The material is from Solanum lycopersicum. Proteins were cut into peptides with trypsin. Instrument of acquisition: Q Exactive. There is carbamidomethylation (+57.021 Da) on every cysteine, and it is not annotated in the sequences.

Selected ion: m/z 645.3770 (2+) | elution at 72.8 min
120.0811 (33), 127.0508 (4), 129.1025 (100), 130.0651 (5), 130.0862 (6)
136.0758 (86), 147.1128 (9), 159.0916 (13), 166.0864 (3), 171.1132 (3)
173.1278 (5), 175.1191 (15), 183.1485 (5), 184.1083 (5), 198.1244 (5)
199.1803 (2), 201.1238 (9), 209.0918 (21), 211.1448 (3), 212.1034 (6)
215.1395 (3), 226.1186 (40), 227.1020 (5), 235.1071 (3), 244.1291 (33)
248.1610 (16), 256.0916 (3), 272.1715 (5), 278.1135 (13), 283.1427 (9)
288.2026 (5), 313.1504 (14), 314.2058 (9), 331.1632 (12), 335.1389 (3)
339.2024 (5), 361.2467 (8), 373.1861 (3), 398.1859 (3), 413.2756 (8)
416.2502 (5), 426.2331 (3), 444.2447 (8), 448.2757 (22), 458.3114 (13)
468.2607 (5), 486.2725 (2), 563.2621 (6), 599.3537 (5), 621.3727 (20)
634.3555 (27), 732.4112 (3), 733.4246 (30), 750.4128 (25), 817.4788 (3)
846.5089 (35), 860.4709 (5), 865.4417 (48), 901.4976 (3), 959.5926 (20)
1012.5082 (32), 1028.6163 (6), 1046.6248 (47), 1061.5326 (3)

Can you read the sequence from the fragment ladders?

The precursor ion at m/z 645.3770 carries charge 2+, so its neutral mass is 1288.739 Da.

The y-ion series, read from the C-terminus, with a start of 19.018 (water plus a proton):
y1 147.1128: +128.0950 = K
y2 248.1610: +101.0482 = T
y3 361.2467: +113.0857 = L/I
y4 448.2757: +87.0290 = S
y5 634.3555: +186.0798 = W
y6 733.4246: +99.0691 = V
y7 846.5089: +113.0843 = L/I
y8 959.5926: +113.0837 = L/I
y9 1046.6248: +87.0322 = S
Intact peptide (MH+) less the final y ion: 243.12 = a gap, perhaps D + K, or R + S

b series, N-terminal end first, starting from the mass of a proton (1.007):
b2 244.1291: +243.1218 = a gap, perhaps D + K, or R + S
b3 331.1632: +87.0341 = S
b4 444.2447: +113.0815 = L/I

Together the steps give [gap 243.1218]SLLVWSLTK, with each open stretch written as its mass. Leu and Ile weigh the same, so both are written L.

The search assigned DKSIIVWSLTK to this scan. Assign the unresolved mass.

243.1218 Da is DK, whose residues add up to 243.122.
The whole peptide comes to 1288.739 Da, against 1288.739 measured.

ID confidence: almost certain
Ions assigned:
y1	147.1128
y2	248.1610
y3	361.2467
y4	448.2757
y5	634.3555
y6	733.4246
y7	846.5089
y8	959.5926
y9	1046.6248
b2	244.1291
b3	331.1632
b4	444.2447
y1-H2O	129.1025
y1-NH3	130.0862
y9-H2O	1028.6163
b2-H2O	226.1186
b2-NH3	227.1020
b3-H2O	313.1504
b4-H2O	426.2331
a4	416.2502
int(SII)	314.2058
int(VWS)	373.1861
int(SIIV)	413.2756
int(IVWS)	486.2725
immonium W	159.0916
Likely co-fragmented peptide: GGYFDEYGIIR (2+, m/z 645.31): y1 175.1191, b3 278.1135, y2 288.2026, y4 458.3114, y5 621.3727, y6 750.4128, y7 865.4417, y8 1012.5082